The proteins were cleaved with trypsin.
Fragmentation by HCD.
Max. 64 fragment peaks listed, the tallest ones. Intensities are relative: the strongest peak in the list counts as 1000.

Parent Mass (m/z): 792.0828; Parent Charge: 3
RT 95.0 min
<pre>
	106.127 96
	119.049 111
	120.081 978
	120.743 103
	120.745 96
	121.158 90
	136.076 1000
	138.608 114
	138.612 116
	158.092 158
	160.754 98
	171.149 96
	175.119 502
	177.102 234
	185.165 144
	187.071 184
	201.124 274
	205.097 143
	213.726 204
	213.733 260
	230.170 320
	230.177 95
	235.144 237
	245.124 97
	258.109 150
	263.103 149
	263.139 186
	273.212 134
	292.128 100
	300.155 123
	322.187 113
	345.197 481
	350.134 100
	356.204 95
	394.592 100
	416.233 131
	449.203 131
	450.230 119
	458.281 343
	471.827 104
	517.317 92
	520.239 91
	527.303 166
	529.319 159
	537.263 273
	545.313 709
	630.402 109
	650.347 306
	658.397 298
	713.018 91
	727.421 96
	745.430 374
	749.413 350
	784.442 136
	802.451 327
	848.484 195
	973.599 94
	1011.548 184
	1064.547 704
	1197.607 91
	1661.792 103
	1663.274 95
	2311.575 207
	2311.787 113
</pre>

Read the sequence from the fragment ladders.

In neutral form, the 3+ precursor at m/z 792.0828 has a mass of 2373.227 Da.

y series read C-terminus first; origin at water plus a proton (19.018):
y1 175.119: +156.101 = R
y(n) 450.230: +275.111 = a gap that fits F + Q, or M(+15.99) + Q (order open)
y(n) 537.263: +87.033 = S
y(n) 650.347: +113.084 = L/I
y(n) 749.413: +99.066 = V
y(n) 848.484: +99.071 = V
y(n) 1011.548: +163.064 = Y
y(n) 1197.607: +186.059 = a gap that fits A + D, or E + G (order open)
What is left from the last y ion to MH+: 1176.63 = a gap, not read here

The b series goes from the N-terminus, and its starting value is a proton (1.007):
b1 345.197: +344.190 = D with the terminal +229.16
b2 458.281: +113.084 = L/I
b3 545.313: +87.032 = S
b4 658.397: +113.084 = L/I
b5 745.430: +87.033 = S
b6 802.451: +57.021 = G
b8 1064.547: +262.096 = a gap that fits D + F, or M + M (order open)

Joining the ladders at b 1064.547 and y 1197.607: 113.09 = L/I

From these steps alone: (+229.16)-DLSLSG(262.096 Da)L(186.059 Da)YVVLS(275.111 Da)R. Mass does not tell L from I, so L stands for either.

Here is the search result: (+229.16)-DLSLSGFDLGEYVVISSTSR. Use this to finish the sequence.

262.096 Da is FD, whose residues add up to 262.095.
186.059 Da is GE, whose residues add up to 186.064.
275.111 Da is STS, whose residues add up to 275.112.
The whole peptide comes to 2373.227 Da, against 2373.227 measured.

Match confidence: confident, 99%
Interpreted peaks: {"175.119": "y1", "450.230": "y4", "537.263": "y5", "650.347": "y6", "749.413": "y7", "848.484": "y8", "1011.548": "y9", "1197.607": "y11", "345.197": "b1", "458.281": "b2", "545.313": "b3", "658.397": "b4", "745.430": "b5", "802.451": "b6", "1064.547": "b8", "158.092": "y1-NH3", "245.124": "y2-NH3", "520.239": "y5-NH3", "416.233": "y8-NH3^2", "527.303": "b3-H2O", "727.421": "b5-H2O", "784.442": "b6-H2O", "517.317": "a3", "630.402": "a4", "177.102": "int GF-CO", "187.071": "int GE", "201.124": "int LS", "205.097": "int GF", "235.144": "int YV-CO", "263.103": "int FD", "263.139": "int YV", "292.128": "int SGF", "300.155": "int LGE", "350.134": "int GEY", "449.203": "int GEYV", "120.081": "immonium F", "136.076": "immonium Y", "230.170": "whole tag"}